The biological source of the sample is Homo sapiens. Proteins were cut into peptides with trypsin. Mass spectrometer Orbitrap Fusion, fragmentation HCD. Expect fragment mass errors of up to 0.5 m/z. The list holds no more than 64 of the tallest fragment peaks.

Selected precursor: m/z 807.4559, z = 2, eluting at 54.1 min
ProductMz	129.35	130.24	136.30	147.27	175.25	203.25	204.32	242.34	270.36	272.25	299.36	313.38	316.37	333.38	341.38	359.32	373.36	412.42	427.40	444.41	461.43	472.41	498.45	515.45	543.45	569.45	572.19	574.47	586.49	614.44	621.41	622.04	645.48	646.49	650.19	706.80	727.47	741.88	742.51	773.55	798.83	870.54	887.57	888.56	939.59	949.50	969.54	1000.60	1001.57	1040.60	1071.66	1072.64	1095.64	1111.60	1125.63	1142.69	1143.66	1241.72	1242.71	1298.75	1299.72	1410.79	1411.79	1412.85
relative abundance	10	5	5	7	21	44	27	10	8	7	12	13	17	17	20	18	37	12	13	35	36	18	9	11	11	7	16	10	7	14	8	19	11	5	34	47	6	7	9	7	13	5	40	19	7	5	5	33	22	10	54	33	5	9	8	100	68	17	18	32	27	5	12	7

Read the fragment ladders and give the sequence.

The uncharged mass of the precursor at m/z 807.4559 (2+) is 1612.897 Da.

y series | from C-terminus | start H2O + H+ (19.018):
y1 147.27: +128.25 = K/Q
y ion 333.38: +186.11 = maybe W, or A + D, or E + G, or S + V; order not shown
y ion 461.43: +128.05 = K/Q
y ion 574.47: +113.04 = L/I
y ion 645.48: +71.01 = A
y ion 773.55: +128.07 = K/Q
y ion 887.57: +114.02 = N
y ion 1000.60: +113.03 = L/I
y ion 1071.66: +71.06 = A
y ion 1142.69: +71.03 = A
y ion 1241.72: +99.03 = V
y ion 1298.75: +57.03 = G
y ion 1411.79: +113.04 = L/I
MH+ minus the last y ion: 202.11 = maybe A + M, or C + V, or D + S, or T + T; order not shown

Here is the b series, read from the N-terminus and starting from a proton (1.007):
b2 203.25: +202.24 = maybe A + M, or C + V, or D + S, or T + T; order not shown
b3 316.37: +113.12 = L/I
b4 373.36: +56.99 = G
b5 472.41: +99.05 = V
b6 543.45: +71.04 = A
b7 614.44: +70.99 = A
b8 727.47: +113.03 = L/I
b10 969.54: +242.07 = maybe E + L/I, or K/Q + N; order not shown
b11 1040.60: +71.06 = A
b ion 1410.79: +370.19 = unidentified residues
What remains between the final b ion and the whole peptide (MH+, less water)? 185.10 = maybe A + N, or G + K/Q; order not shown

The complement of y 333.38 lies 129.26 from b 1410.79: E
The complement of y 147.27 lies 56.85 from b 1410.79: G

So far the sequence reads [gap 202.24]LGVAALN(K/Q)AL(K/Q)EG(K/Q), with masses in place of the unread parts. L stands for leucine or isoleucine, which have the same mass.

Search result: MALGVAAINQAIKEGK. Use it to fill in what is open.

MA accounts for the 202.24 gap (calc. 202.078).
The peptide's calculated mass is 1612.897 Da.

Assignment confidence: 0.99
Explained peaks:
mz,ion
129.35,y1-H2O
147.27,y1
175.25,a2
203.25,b2
316.37,b3
333.38,y3
373.36,b4
444.41,y8++ or a5
461.43,y4
472.41,b5
515.45,a6
543.45,b6
572.19,y11++
574.47,y5
586.49,a7
614.44,b7
621.41,y12++
645.48,y6
646.49,y6 13C
650.19,y13++
706.80,y14++
727.47,b8
773.55,y7
798.83,precursor-H2O++
870.54,y8-NH3
887.57,y8
888.56,y8 13C
969.54,b10
1000.60,y9
1001.57,y9 13C
1040.60,b11
1071.66,y10
1072.64,y10 13C
1142.69,y11
1143.66,y11 13C
1241.72,y12
1298.75,y13
1299.72,y13 13C
1410.79,b14
1411.79,y14
1412.85,y14 13C